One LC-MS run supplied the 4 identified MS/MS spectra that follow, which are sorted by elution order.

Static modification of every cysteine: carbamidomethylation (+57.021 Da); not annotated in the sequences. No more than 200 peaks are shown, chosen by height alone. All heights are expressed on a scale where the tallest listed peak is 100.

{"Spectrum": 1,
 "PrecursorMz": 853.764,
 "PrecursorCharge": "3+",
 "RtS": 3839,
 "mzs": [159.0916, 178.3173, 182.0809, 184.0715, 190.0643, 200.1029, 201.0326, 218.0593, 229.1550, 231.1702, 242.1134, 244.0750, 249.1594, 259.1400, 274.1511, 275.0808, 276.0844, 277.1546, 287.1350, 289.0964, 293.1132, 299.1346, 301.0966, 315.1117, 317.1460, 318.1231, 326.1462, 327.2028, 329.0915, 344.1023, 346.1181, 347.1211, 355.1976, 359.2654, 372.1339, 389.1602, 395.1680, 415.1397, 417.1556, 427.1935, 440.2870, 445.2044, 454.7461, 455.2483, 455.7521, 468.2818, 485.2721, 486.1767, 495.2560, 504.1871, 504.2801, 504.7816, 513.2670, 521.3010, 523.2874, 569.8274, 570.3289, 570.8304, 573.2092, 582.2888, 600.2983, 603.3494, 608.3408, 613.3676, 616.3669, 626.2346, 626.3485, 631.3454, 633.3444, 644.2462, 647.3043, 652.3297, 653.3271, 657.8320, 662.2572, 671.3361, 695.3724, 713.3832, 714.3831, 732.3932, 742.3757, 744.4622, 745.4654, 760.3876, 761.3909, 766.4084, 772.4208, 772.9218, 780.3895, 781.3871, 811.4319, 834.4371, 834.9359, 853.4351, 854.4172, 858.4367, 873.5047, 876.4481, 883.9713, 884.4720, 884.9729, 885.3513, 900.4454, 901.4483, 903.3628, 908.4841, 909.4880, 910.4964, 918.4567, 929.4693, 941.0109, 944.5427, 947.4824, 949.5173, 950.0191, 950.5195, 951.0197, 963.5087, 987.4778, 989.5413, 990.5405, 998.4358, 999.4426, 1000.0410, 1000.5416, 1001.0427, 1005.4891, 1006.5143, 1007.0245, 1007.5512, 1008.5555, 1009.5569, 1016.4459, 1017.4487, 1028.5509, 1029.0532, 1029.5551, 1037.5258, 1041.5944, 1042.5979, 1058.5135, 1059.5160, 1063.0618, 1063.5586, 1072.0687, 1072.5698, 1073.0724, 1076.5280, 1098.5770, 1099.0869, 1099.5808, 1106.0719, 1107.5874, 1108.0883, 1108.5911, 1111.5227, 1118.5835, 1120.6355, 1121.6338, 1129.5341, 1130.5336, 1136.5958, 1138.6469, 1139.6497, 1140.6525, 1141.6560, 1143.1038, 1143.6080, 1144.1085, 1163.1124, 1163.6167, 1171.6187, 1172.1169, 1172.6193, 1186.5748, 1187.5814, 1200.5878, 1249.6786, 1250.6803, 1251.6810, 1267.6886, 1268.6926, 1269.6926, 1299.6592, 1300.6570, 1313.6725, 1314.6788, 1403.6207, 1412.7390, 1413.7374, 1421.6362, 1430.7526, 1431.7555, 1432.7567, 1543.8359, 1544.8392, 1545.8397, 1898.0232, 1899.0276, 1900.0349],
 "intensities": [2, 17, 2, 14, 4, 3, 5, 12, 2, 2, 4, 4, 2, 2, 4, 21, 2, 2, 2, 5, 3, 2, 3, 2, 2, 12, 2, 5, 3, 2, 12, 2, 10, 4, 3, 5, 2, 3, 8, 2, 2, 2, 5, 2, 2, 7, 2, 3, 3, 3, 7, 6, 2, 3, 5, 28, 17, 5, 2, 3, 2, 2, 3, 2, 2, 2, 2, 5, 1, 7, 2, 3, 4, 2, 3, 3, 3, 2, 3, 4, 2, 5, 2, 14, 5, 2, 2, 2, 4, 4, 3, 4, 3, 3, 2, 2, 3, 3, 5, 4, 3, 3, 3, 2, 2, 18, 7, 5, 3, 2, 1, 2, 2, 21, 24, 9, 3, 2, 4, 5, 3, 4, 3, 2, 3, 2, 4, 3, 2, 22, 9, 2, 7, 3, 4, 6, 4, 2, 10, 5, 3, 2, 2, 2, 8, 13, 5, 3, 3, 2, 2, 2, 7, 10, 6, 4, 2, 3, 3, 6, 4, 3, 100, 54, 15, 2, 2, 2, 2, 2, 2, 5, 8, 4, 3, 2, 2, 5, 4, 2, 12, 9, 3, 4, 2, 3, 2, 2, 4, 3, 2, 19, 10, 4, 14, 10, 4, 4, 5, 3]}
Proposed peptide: GCGAASGTPSGILYEPPAEKEQKVL
Confidence: confident, 99%
Next best: none
Molecular formula: C111H179N29O38S
Share of listed intensity explained: 68%
Bond coverage: 19 of 24
Protein: CD5 antigen-like (CD5L, O43866)
Protein positions: 66-90
Neutral mass: 2558.270 Da
Fragment assignments:
1138.65,y10
1139.65,y10 isotope
569.83,y10++
950.02,y17++ isotope
275.08,b3
949.52,y17++
1430.75,y12
570.33,y10++ isotope
1140.65,y10 2nd isotope
1543.84,y13
1072.57,y20++ isotope
1267.69,y11
218.06,b2
318.12,a4
346.12,b4
1544.84,y13 isotope
1431.76,y12 isotope
1041.59,y9
355.20,PSGI internal
1108.09,y21++ isotope
1268.69,y11 isotope
950.52,y17++ 2nd isotope
1172.12,y23++ isotope
1072.07,y20++
417.16,b5
644.25,b8-H2O
1107.59,y21++
1016.45,b12
468.28,PSGIL internal
1029.05,y19++ isotope
1129.53,b13
1108.59,y21++ 2nd isotope
289.10,CGA internal
1899.03,y17 isotope
523.29,PPAEK internal
1042.60,y9 isotope
1073.07,y20++ 2nd isotope
1171.62,y23++
744.46,y6
570.83,y10++ 2nd isotope
631.35,PSGILY internal
1249.68,y11-H2O
389.16,a5
1111.52,b13-H2O
998.44,b12-H2O
1028.55,y19++
190.06,a2
1172.62,y23++ 2nd isotope
1432.76,y12 2nd isotope
242.11,PSG internal
1029.56,y19++ 2nd isotope
1130.53,b13 isotope
1250.68,y11-H2O isotope
1412.74,y12-H2O
1545.84,y13 2nd isotope
1898.02,y17
359.27,y3
662.26,b8
1269.69,y11 2nd isotope
1120.64,y10-H2O
293.11,YE internal
521.30,y9++
951.02,y17++ 3rd isotope
504.19,b6
873.50,y7
486.18,b6-H2O
1121.63,y10-H2O isotope
200.10,GAA internal
1098.58,y21-H2O++
1000.54,y18++ isotope
1017.45,b12 isotope
885.35,b11-H2O
652.33,PPAEKE internal
1900.03,y17 2nd isotope
999.44,b12-H2O isotope
1413.74,y12-H2O isotope
1421.64,b15
745.47,y6 isotope
1143.10,y22++
1001.04,y18++ 2nd isotope
903.36,b11
1143.61,y22++ isotope
1063.56,y20-H2O++ isotope
249.16,LY-CO internal
231.17,y2
1163.11,y23-NH3++
944.54,y8
1141.66,y10 3rd isotope
1000.04,y18++
772.92,y13++ isotope
277.15,LY internal
1099.09,y21-H2O++ isotope
317.15,ASGT internal
287.14,GAAS internal
1251.68,y11-H2O 2nd isotope
1063.06,y20-H2O++
1099.58,y21-H2O++ 2nd isotope
1144.11,y22++ 2nd isotope
347.12,b4 isotope
1163.62,y23-NH3++ isotope
616.37,y5
485.27,EQKV internal
1403.62,b15-H2O
276.08,b3 isotope
772.42,y13++
941.01,y17-NH3++

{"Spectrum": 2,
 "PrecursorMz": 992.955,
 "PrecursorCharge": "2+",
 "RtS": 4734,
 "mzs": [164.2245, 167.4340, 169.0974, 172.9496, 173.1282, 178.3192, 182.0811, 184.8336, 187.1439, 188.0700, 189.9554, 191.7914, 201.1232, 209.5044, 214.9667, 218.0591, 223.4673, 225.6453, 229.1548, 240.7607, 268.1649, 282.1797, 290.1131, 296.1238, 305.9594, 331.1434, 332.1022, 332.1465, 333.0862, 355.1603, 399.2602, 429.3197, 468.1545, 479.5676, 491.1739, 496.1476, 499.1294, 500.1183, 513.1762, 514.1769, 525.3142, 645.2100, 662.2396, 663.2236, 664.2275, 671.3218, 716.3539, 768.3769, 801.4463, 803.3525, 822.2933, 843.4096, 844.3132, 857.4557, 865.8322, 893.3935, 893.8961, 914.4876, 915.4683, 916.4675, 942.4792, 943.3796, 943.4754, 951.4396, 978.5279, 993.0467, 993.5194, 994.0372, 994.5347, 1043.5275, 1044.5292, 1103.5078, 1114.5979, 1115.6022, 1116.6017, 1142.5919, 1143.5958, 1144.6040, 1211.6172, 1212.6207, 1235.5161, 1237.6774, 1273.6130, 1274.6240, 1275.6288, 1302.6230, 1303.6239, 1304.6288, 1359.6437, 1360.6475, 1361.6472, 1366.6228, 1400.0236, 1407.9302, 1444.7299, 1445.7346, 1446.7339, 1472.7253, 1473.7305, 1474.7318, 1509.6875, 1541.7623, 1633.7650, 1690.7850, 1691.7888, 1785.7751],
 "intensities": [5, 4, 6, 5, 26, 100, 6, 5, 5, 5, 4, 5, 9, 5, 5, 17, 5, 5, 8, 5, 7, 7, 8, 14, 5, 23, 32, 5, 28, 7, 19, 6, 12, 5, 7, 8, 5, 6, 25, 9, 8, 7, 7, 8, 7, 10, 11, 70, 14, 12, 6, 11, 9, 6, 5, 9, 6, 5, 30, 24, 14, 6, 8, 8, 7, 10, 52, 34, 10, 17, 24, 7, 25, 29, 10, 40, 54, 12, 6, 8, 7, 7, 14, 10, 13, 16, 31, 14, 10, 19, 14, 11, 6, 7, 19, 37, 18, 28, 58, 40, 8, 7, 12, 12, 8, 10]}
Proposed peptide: SLPARFQDQVCGLCGNY
Confidence: confident, 99%
Next best: none
Molecular formula: C84H129N25O27S2
Share of listed intensity explained: 29%
Bond coverage: 10 of 16
Protein: IgGFc-binding protein (FCGBP, Q9Y6R7)
Protein positions: 598-614
Neutral mass: 1983.895 Da
Fragment assignments:
1143.60,b10 isotope
1142.59,b10
915.47,b8
1115.60,a10 isotope
1472.73,b13
173.13,a2
513.18,y4
1114.60,a10
916.47,b8 isotope
1444.73,a13
1043.53,b9
1302.62,b11
296.12,y2
1275.63,a11 isotope
1144.60,b10 2nd isotope
1116.60,a10 2nd isotope
1359.64,b12
671.32,b12-H2O++
1274.62,a11
514.18,y4 isotope
201.12,b2
525.31,b5
496.15,y4-NH3
182.08,y1

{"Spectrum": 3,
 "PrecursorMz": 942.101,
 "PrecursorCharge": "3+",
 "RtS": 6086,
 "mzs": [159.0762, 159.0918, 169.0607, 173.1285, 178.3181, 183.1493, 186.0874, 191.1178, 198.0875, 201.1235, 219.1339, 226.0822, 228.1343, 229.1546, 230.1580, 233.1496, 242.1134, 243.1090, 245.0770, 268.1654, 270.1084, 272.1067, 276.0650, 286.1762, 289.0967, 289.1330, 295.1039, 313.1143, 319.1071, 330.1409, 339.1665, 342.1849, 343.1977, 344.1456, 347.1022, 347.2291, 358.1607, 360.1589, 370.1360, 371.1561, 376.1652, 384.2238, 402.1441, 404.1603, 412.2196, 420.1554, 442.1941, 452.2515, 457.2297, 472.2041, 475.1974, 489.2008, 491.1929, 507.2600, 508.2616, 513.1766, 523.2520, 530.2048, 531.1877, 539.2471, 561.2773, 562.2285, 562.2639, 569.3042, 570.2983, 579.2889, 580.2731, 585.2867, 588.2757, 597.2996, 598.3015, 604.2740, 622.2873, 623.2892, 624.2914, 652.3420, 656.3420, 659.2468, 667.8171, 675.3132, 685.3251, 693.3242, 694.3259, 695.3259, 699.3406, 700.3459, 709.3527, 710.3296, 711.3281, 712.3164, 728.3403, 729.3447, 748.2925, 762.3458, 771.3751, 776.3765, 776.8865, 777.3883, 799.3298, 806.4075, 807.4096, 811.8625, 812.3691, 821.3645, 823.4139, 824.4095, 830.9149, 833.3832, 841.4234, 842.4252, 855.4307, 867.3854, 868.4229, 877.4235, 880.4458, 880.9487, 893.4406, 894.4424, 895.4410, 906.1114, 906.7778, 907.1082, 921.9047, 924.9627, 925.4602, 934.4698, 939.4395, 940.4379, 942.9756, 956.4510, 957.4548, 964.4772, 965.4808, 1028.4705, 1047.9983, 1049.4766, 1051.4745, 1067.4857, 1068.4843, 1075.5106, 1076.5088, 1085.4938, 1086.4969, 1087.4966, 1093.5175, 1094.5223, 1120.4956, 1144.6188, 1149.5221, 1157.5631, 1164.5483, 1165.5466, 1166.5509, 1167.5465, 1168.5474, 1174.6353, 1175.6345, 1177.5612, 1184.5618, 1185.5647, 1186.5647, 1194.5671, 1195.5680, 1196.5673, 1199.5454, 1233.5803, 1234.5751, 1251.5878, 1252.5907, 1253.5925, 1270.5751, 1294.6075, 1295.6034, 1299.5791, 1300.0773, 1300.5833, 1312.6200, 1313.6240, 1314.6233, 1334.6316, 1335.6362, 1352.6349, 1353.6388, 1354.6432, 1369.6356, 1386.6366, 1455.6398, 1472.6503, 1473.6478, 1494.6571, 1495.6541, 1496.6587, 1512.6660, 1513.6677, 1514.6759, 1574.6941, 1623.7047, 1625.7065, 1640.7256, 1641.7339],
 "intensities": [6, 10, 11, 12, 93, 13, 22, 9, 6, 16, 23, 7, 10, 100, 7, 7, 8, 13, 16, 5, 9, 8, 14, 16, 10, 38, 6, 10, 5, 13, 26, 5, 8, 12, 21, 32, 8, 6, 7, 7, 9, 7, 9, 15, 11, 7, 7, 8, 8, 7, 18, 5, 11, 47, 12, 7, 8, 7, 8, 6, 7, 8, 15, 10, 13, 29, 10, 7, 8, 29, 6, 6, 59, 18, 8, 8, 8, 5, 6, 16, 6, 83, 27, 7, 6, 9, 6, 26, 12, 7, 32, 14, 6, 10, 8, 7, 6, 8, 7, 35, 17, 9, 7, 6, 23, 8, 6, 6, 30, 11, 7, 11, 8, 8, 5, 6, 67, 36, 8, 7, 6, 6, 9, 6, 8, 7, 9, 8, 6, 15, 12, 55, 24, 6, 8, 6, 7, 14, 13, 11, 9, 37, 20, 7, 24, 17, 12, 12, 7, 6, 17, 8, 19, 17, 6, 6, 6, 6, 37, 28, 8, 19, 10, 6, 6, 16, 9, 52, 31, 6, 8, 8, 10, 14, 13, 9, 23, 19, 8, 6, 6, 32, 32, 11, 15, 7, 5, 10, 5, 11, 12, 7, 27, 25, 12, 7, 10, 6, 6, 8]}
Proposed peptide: GQGSGPIMLDEVQCTGTEASLADCKSL
Confidence: confident, 99%
Next best: none
Molecular formula: C114H190N32O45S3
Share of listed intensity explained: 69%
Bond coverage: 22 of 26
Protein: Galectin-3-binding protein (LGALS3BP, Q08380)
Protein positions: 80-106
Neutral mass: 2823.281 Da
Fragment assignments:
693.32,y6
893.44,y8
622.29,y5
964.48,y9
1251.59,y12
507.26,y4
289.13,CK internal
1085.49,b11
1184.56,b12
894.44,y8 isotope
806.41,y7
728.34,b8
1352.63,y13
347.23,y3
1353.64,y13 isotope
1252.59,y12 isotope
841.42,b9
597.30,b7
579.29,b7-H2O
1185.56,b12 isotope
1512.67,y14
694.33,y6 isotope
710.33,b8-H2O
1513.67,y14 isotope
1093.52,y10
965.48,y9 isotope
1312.62,b13
219.13,y2
823.41,b9-H2O
186.09,b2
347.10,ADC internal
1086.50,b11 isotope
1313.62,b13 isotope
1194.57,y11
1166.55,b12-H2O
475.20,ADCK internal
623.29,y5 isotope
1167.55,b12-H2O isotope
1094.52,y10 isotope
807.41,y7 isotope
201.12,y2-H2O
675.31,y6-H2O
245.08,DE internal
1233.58,y12-H2O
404.16,DCK internal
956.45,b10
1067.49,b11-H2O
276.07,DC internal
729.34,b8 isotope
330.14,b4
243.11,b3
1068.48,b11-H2O isotope
570.30,PIMLD internal
957.45,b10 isotope
344.15,DEV internal
711.33,b8-H2O isotope
508.26,y4 isotope
1495.65,y14-NH3
1514.68,y14 2nd isotope
842.43,b9 isotope
491.19,DCKS internal
1075.51,y10-H2O
1354.64,y13 2nd isotope
169.06,b2-NH3
1494.66,y14-H2O
228.13,VQ internal
1623.70,y15-NH3
569.30,a7
1195.57,y11 isotope
313.11,b4-NH3
1472.65,b14
289.10,QC internal
580.27,b7-NH3
1295.60,b13-NH3
376.17,CKS internal
811.86,y15-H2O++
700.35,a8
1234.58,y12-H2O isotope
1076.51,y10-H2O isotope
343.20,ASLA internal
242.11,SGP internal
1314.62,b13 2nd isotope
1641.73,y15 isotope
358.16,LDE internal
457.23,LDEV internal
895.44,y8 2nd isotope
624.29,y5 2nd isotope
1294.61,b13-H2O
1186.56,b12 2nd isotope
1496.66,y14-NH3 isotope
420.16,CTGT internal
472.20,DEVQ internal
370.14,b5-NH3
695.33,y6 2nd isotope
226.08,b3-NH3
1087.50,b11 2nd isotope
812.37,y15-H2O++ isotope
1640.73,y15
598.30,b7 isotope
604.27,y5-H2O
1253.59,y12 2nd isotope
699.34,PIMLDE internal
159.08,TG internal
1168.55,b12-H2O 2nd isotope
360.16,MLD internal
667.82,y13-H2O++
1196.57,y11 2nd isotope
1335.64,y13-H2O isotope
1334.63,y13-H2O
319.11,CTG internal
1473.65,b14 isotope
342.18,PIM internal
268.17,GPI internal
489.20,MLDE internal

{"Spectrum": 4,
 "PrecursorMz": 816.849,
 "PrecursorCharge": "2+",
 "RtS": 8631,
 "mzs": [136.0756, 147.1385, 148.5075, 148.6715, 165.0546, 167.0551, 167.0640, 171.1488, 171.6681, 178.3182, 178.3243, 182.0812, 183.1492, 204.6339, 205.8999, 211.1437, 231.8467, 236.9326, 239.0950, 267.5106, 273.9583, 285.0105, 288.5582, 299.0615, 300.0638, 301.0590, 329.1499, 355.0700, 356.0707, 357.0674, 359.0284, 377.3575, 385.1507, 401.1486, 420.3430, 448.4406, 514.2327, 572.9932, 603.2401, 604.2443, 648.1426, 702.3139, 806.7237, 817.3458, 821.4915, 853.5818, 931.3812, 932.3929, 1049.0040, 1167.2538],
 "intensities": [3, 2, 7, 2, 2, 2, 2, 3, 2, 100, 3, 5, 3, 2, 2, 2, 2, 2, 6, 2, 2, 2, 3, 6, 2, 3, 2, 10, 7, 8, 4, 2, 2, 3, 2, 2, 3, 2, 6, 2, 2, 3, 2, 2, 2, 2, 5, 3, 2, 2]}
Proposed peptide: GMDPLSTPFDNEFY
Confidence: fairly confident, 90%
Next best: none
Molecular formula: C74H101N15O25S
Share of listed intensity explained: 10%
Bond coverage: 5 of 13
Protein: Complement component C9 (C9, P02748)
Protein positions: 164-177
Neutral mass: 1631.683 Da
Fragment assignments:
931.38,y7
182.08,y1
702.31,b7
514.23,b5
401.15,b4
932.39,y7 isotope
136.08,imm Y
329.15,y2

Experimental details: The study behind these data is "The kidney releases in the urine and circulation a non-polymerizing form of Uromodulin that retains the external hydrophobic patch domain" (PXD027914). Species sampled: Homo sapiens. The sample: method: Orbitrap Fusion Lumos, chymotrypsin digest, EThcD. Protease: chymotrypsin. Fragmentation by HCD.